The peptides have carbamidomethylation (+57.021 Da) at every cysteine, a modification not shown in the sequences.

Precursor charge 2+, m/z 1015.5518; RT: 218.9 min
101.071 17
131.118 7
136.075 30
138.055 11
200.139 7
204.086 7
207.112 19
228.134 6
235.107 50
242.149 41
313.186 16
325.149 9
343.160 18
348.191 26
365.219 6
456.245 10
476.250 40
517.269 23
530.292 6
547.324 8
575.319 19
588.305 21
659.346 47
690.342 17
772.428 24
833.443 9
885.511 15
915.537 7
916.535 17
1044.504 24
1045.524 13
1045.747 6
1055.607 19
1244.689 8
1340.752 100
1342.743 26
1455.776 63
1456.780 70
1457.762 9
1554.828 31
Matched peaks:
517.269 → y7
588.305 → y8
659.346 → y9
772.428 → y10
885.511 → y11
1055.607 → y13
1340.752 → y16
1455.776 → y17
1554.828 → y18
235.107 → b2
348.191 → b3
476.250 → b4
575.319 → b5
690.342 → b6
200.139 → y2-H2O
833.443 → y19-NH3++
207.112 → a2
547.324 → a5
228.134 → internal QV
242.149 → internal LQ
313.186 → internal ALQ
343.160 → internal QVD
456.245 → internal LQVD
101.071 → Imm-Q
136.075 → Imm-Y
1456.780 → y17 M+1
Possible sequences:
* YALQVDPSTGLLIAAGGGGAAK, very high
Molecular formula: C90H148N24O29; Error: +2.3 ppm; Explained intensity: 83%; Organism: Homo sapiens

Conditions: Source species: Homo sapiens. Sample conditions: fraction: 04. Fragmentation by HCD.